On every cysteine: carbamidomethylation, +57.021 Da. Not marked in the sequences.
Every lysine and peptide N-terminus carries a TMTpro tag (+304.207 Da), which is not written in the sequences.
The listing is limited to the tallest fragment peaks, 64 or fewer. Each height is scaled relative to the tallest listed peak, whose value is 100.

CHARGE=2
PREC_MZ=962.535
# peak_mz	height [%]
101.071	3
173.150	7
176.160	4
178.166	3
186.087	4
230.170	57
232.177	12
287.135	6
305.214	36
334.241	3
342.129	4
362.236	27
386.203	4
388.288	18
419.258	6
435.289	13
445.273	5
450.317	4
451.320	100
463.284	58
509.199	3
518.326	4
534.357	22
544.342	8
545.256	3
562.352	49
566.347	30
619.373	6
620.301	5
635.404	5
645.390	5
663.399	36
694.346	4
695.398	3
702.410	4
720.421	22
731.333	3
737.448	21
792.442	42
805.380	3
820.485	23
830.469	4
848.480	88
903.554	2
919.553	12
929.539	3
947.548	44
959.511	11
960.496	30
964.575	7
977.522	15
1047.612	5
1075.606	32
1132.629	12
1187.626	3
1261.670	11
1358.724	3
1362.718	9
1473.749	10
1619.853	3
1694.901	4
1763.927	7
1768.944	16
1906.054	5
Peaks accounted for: 101.071 -> Q immonium, 186.087 -> internal-GQ, 287.135 -> internal-TGQ, 305.214 -> cleaved tag, 334.241 -> a1, 342.129 -> internal-PED, 362.236 -> b1, 386.203 -> internal-VTGQ, 435.289 -> a2, 445.273 -> b2-H2O, 451.320 -> y1, 463.284 -> b2, 534.357 -> a3, 544.342 -> b3-H2O, 562.352 -> b3, 566.347 -> y2, 635.404 -> a4, 645.390 -> b4-H2O, 663.399 -> b4, 702.410 -> b5-H2O, 720.421 -> b5, 792.442 -> y4, 820.485 -> a6, 830.469 -> b6-H2O, 848.480 -> b6, 919.553 -> a7, 929.539 -> b7-H2O, 947.548 -> b7, 959.511 -> y6-H2O, 960.496 -> y6-NH3, 977.522 -> y6, 1047.612 -> a8, 1075.606 -> b8, 1132.629 -> b9, 1187.626 -> y8-NH3, 1261.670 -> y9, 1358.724 -> b11, 1362.718 -> y10, 1473.749 -> b12
Sequence: GTVTGQVQGPEDK
Match confidence: 99%
Lower-ranked matches: none
PTMs: only the fixed ones | Calculated monoisotopic mass: 1923.0559 Da | Bonds covered: 11 of 12 | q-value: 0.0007 | From protein: Acylphosphatase-2 (ACYP2, P14621) | Protein positions: 46-58 | Species: Homo sapiens | Observed mass: 1923.055 Da | Order not shown by the fragments: P10-E11

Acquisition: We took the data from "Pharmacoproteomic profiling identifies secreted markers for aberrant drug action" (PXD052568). Sampled organism(s): Homo sapiens. Sample conditions: strain: HepaRG. Enzymatic digestion was performed using trypsin.